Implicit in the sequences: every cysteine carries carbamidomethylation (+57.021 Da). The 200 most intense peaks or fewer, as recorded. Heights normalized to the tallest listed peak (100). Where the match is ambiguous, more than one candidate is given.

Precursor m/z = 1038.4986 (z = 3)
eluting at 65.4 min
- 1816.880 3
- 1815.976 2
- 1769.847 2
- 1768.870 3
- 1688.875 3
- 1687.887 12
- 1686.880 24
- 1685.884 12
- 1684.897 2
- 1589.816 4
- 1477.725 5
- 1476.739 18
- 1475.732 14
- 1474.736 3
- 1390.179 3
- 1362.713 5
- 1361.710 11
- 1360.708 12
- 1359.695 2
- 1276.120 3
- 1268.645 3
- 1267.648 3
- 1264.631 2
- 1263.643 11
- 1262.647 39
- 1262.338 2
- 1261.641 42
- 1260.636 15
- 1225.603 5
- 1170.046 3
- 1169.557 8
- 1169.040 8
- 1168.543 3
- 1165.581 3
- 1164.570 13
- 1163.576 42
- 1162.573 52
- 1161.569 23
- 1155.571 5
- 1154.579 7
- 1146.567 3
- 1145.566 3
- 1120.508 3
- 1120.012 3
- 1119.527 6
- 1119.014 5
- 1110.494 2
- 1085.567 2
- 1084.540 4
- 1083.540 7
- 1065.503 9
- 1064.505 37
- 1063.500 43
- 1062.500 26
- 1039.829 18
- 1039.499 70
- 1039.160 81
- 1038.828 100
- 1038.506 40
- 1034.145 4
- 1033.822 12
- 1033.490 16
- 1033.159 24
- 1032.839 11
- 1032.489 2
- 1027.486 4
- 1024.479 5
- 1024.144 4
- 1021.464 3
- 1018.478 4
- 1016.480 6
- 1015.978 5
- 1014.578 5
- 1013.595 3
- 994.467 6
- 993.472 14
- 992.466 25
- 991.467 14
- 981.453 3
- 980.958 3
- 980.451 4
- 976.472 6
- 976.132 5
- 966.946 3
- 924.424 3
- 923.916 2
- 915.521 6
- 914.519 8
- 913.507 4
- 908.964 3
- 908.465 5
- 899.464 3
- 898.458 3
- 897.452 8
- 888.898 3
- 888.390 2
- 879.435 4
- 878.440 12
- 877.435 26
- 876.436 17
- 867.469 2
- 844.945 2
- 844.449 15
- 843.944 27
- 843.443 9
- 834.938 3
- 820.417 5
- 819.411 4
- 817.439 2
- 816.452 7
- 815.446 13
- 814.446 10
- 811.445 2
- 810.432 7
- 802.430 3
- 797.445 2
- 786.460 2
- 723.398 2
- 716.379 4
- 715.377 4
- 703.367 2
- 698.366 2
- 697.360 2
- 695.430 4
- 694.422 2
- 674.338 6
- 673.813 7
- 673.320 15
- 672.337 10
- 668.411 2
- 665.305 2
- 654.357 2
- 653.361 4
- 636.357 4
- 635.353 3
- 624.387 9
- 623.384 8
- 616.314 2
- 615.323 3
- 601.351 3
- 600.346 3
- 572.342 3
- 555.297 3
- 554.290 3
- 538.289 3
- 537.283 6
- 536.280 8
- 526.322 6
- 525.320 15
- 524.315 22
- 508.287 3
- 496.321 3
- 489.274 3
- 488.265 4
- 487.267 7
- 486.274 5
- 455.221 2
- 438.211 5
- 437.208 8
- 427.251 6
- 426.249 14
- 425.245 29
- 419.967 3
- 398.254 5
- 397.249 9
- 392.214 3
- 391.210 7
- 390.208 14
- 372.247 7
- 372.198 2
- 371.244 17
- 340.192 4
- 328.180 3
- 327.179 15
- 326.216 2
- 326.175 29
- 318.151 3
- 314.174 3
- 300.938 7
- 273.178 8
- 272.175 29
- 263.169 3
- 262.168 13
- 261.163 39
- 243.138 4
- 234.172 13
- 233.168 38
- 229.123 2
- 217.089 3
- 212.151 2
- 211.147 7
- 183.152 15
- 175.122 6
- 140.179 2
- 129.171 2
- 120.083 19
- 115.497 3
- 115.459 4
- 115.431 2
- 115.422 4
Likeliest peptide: STFNNTIVTLTDMQGNALAWSSSGSLGFR and a calcium ion in place of two protons (+37.947 Da), position not fixed by the fragments
Reliability: 40%
Peaks accounted for:
- y1, 175.122
- y6, 636.357
- y7, 723.398
- y8, 810.432
- y9, 897.452
- y10, 1083.540
- y11, 1154.579
- y12, 1267.648
- y16(2+), 819.411
- y17, 1768.870
- y21(2+), 1119.014
- y22(2+), 1168.543
- b6, 665.305
- b8, 877.435
- y17-NH3(2+), 876.436
- y21-NH3(2+), 1110.494
- b3-H2O, 318.151
- p-H2O(3+), 1032.489
- imm(F), 120.083
- b8 13C, 878.440
- b8 13C2, 879.435
- y9 13C, 898.458
- y9 13C2, 899.464
- y10 13C, 1084.540
- y22(2+) 13C, 1169.040
- y12 13C, 1268.645

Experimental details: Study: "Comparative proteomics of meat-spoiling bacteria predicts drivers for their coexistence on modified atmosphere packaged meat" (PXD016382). Sample conditions: material: bacterial cells; medium: meat simulation medium; time: exponential growth phase. The proteins underwent trypsin digestion. Instrument: Q Exactive HF-X (fragmentation by HCD).